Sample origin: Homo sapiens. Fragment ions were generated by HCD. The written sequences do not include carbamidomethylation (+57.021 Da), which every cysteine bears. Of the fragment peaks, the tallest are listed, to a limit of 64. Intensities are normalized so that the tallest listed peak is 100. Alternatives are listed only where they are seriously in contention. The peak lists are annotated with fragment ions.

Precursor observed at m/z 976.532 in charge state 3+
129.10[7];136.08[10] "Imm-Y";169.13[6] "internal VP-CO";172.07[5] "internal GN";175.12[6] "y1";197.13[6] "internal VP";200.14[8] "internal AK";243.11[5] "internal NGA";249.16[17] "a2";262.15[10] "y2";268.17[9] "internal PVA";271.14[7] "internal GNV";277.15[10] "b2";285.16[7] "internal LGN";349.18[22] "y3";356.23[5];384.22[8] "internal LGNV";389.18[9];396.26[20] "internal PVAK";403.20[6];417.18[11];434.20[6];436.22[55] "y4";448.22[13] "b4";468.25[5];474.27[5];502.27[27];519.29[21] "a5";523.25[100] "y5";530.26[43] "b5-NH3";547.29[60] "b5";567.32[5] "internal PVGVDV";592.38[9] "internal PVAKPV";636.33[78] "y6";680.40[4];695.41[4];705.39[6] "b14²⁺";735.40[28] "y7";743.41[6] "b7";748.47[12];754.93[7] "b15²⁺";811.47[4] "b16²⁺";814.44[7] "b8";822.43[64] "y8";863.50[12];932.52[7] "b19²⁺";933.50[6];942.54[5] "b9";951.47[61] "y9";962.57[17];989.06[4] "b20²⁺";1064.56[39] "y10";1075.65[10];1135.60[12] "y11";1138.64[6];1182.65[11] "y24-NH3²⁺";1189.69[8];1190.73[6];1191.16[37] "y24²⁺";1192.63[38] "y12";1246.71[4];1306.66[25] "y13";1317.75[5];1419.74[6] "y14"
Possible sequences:
1. YLGNVPVAKPVGVDVINGALESVLSSSSR (99%)
Molecular formula: C129H215N35O42 | Monoisotopic mass: 2926.5764 Da | Explained intensity: 84% | From protein: Amyloid beta precursor protein binding family B member 1 (APBB1, O00213) | Location: 547-575 | Neutral mass: 2926.574 Da | Residues the ladder does not order: Y1-L2, G3-N4, P6-V7, P10-D14